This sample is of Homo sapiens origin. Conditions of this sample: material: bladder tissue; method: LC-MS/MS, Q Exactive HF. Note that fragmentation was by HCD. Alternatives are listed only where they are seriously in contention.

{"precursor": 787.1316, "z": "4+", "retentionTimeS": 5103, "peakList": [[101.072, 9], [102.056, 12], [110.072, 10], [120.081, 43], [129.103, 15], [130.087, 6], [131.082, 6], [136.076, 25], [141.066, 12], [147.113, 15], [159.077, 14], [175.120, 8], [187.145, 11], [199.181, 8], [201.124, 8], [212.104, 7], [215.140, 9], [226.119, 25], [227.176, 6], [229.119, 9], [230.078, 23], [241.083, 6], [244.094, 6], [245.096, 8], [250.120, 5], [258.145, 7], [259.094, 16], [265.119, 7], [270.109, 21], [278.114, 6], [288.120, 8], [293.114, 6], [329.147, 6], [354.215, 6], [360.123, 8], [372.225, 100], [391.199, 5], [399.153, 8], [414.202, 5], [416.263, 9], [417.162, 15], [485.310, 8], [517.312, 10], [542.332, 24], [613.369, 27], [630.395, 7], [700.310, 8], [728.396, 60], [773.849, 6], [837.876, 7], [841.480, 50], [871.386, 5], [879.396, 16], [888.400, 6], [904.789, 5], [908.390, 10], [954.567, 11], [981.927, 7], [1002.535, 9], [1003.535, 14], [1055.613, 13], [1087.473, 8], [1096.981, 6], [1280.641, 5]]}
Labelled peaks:
372.225,y3+
728.396,y7+
841.480,y8+
120.081,immonium F
613.369,y6+
226.119,internal PQ
542.332,y5+
270.109,b3-H2O+
259.094,internal EE
129.103,y1-H2O+
417.162,b4+
147.113,y1+
159.077,b2+
1055.613,y10+
141.066,b2-H2O+
102.056,immonium E
954.567,y9+
187.145,internal TL-CO
908.390,b17++
110.072,immonium H
101.072,immonium Q
229.119,internal LD
215.140,internal TL
360.123,internal PM(+15.99)D
288.120,b3+
245.096,internal PM(+15.99)
399.153,b4-H2O+
199.181,internal LL-CO
485.310,y4+
1087.473,b20-H2O++
201.124,internal LD-CO
258.145,y2-NH3+
981.927,b18++
130.087,y1-NH3+
241.083,internal EE-H2O
131.082,a2+
244.094,internal EN
354.215,y3-H2O+
227.176,internal LL
Best candidate: GTEEPM(+15.99)DTTSAVIHSENFQTLLDAGLPQK, 99%
Chemical formula: C134H213N35O50S
Monoisotopic mass: 3144.4921 Da
Explained intensity: 75%
Protein match: Heterogeneous nuclear ribonucleoprotein Q (SYNCRIP, O60506)
Protein positions: 10-38
Species: Homo sapiens
Neutral mass: 3144.497 Da
Stretches of unproven order: G1-T2, P5-N17, P27-Q28